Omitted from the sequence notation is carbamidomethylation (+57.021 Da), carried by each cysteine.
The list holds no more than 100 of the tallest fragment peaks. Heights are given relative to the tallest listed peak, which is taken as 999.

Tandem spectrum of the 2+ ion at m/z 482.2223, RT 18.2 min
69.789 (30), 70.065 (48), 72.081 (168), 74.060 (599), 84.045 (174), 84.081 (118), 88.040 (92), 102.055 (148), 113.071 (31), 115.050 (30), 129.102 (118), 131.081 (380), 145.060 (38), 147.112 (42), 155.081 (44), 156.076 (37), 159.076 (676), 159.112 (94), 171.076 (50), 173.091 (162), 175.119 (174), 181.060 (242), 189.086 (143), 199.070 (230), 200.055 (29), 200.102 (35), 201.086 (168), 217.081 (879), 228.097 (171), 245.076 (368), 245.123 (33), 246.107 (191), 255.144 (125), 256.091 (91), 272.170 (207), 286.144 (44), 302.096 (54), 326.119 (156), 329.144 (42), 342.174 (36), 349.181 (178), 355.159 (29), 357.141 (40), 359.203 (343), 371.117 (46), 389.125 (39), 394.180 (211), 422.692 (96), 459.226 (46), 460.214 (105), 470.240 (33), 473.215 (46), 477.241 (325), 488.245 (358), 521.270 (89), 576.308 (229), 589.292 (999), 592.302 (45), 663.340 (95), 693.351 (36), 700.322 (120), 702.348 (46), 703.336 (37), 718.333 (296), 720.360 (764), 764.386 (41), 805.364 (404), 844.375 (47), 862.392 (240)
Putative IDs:
#1 TGSETESPR [0.99]
Modifications: none
Elemental formula: C37H62N12O18
Calculated monoisotopic mass: 962.4305 Da
Explained intensity: 63%
Bonds covered: 8 of 8
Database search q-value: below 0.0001
Precursor neutral mass: 962.430 Da
Order not shown by the fragments: none
Matched peaks: y(1) +R at 175.119, y(2) +P at 272.170, y(3) +S at 359.203, y(4) +E at 488.245, y(5) +T at 589.292, y(6) +E at 718.333, y(7) +S at 805.364, y(8) +G at 862.392, b(2) +TG at 159.076, b(3) +S at 246.107, y(2)-NH3 at 255.144, y(3)-NH3 at 342.174, y(4)-H2O at 470.240, y(5)-H2O++ at 286.144, y(6)-H2O at 700.322, y(7)-H2O++ at 394.180, y(8)-H2O at 844.375, y(8)-H2O++ at 422.692, b(3)-H2O at 228.097, b(4)-H2O at 357.141, a(1) at 74.060, a(2) at 131.081, precursor-H2O++ at 473.215, internal GS at 145.060, internal SE-CO at 189.086, internal SE-H2O at 199.070, internal SE at 217.081, imm P at 70.065, imm E-H2O at 84.045, imm E at 102.055

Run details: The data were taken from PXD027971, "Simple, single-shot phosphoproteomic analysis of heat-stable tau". Species in the dataset: Macaca mulatta and Rattus norvegicus. enzyme=trypsin. MS used: Q Exactive.